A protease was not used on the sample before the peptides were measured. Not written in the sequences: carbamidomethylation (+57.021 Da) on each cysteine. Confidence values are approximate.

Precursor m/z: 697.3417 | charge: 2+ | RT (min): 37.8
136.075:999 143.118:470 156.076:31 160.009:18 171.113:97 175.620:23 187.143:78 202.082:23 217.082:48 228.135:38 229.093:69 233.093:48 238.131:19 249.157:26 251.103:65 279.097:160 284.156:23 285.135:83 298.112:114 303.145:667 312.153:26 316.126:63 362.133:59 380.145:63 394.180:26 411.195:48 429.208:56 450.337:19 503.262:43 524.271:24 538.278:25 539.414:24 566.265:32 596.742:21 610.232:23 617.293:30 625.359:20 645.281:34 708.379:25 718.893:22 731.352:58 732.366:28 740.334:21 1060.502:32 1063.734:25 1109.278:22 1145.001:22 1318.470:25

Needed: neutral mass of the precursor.
That works out to 1392.669 Da: (m/z − 1.00728) × 2.

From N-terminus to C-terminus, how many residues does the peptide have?
Residue count: 12.

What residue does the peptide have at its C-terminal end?
The residue is phenylalanine (F).

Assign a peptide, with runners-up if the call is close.
GLYDTINNSIHF
Match probability: 99%

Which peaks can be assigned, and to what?
303.15: y2 | 503.26: y4 | 617.29: y5 | 731.35: y6 | 1060.50: y9 | 171.11: b2 | 285.14: y2-H2O | 143.12: a2 | 202.08: internal NS | 217.08: internal DT | 228.14: internal IN | 229.09: internal NN | 251.10: internal YD-CO | 279.10: internal YD | 298.11: internal NNS-H2O | 316.13: internal NNS | 362.13: internal YDT-H2O | 380.15: internal YDT | 429.21: internal INNS | 136.08: imm(Y)

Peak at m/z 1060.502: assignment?
The peak at m/z 1060.502 is y9: the last 9 residues (DTINNSIHF), charge 1+.

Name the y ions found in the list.
y2, y4, y5, y6 and y9.